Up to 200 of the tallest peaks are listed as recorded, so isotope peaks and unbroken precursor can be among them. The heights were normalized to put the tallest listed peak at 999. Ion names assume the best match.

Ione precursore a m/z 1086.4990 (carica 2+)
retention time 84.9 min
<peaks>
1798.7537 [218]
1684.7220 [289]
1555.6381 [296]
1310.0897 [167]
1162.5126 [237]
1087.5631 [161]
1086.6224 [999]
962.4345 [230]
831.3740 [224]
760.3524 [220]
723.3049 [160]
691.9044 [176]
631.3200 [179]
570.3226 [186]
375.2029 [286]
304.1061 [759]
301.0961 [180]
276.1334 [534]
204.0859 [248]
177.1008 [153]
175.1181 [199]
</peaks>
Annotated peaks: 175.1181 y1; 631.3200 y5; 760.3524 y6; 962.4345 y8; 1162.5126 y10; 1684.7220 y14; 276.1334 b3; 375.2029 b4; 177.1008 a2
Possible identities:
1. GFAVLEYETAEMAEEAQQR 90%
Calculated mass: 2170.9841 Da | Precursor error: -0.3 ppm | Source protein: Ribonucleoprotein PTB-binding 1 (RAVER1, A0A3Q1MGH1) | Residues: 280-298 | Organism: Bos taurus | Order not shown by the fragments: G1-A3, E6-T9, A10-E11, M12-A13, E15-Q18

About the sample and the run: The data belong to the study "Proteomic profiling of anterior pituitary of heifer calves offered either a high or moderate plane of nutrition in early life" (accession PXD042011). The sample was obtained from Bos taurus. The sample: material: anterior pituitary; treatment: high plane of nutrition; time: 21 weeks of age. The peptides come from proteins digested with trypsin. Recorded with HCD fragmentation (instrument: Q Exactive HF).